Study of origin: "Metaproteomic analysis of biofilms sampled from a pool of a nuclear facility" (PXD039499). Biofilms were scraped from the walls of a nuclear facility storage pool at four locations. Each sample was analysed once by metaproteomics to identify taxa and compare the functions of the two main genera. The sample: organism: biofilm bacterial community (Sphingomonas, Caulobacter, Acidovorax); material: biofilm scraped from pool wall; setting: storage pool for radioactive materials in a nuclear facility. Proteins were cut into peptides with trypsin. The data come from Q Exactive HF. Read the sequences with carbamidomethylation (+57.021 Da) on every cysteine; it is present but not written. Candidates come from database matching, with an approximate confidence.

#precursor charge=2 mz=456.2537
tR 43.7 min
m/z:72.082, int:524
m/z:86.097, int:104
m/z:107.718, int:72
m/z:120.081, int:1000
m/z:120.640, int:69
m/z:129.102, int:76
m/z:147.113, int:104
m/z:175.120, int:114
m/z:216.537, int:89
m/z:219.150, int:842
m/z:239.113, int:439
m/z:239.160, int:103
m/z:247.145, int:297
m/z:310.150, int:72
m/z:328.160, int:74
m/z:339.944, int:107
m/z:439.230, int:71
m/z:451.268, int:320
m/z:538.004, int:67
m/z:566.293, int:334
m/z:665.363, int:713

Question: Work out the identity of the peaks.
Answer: 175.120: y1+ +R, 451.268: y3+ +LY, 566.293: y4+ +D, 665.363: y5+ +V, 247.145: b2+ +VF, 219.150: a2+, 72.082: Imm-V, 86.097: Imm-L/I, 120.081: Imm-F

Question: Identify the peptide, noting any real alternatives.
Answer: VFVDLYR
Posterior probability: 95%

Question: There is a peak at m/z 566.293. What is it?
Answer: m/z 566.293 represents y4+, namely the last 4 residues (DLYR), charge 1+.

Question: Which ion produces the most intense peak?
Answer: Identity of m/z 120.081: Imm-F - the immonium ion of phenylalanine.

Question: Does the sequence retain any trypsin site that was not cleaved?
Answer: Count: 0.

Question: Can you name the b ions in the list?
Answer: b2.